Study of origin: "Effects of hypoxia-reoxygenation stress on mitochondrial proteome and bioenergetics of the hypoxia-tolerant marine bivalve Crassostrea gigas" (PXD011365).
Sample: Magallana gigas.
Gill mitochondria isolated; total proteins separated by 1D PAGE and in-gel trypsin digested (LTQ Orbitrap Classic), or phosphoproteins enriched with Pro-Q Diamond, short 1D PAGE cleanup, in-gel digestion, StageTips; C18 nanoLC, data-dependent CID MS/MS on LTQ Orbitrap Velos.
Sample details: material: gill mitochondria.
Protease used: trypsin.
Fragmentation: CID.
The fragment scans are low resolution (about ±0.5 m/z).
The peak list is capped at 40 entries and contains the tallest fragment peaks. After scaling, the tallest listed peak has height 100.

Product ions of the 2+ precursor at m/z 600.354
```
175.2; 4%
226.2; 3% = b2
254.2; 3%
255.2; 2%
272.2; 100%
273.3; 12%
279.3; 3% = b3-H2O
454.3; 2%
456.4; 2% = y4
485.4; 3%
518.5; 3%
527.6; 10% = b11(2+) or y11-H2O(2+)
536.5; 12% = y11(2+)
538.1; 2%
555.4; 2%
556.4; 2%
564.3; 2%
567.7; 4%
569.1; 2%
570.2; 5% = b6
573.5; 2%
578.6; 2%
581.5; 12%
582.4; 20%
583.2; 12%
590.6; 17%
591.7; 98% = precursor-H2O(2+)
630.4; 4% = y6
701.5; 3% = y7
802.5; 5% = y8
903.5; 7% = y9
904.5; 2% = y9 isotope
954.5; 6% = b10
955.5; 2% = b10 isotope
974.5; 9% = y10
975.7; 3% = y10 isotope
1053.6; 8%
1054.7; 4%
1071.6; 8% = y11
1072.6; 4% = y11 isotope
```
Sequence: KPATTASSPLVK 99%
PTMs: none
Formula: C53H94N14O17
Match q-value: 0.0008
Observed mass: 1198.693 Da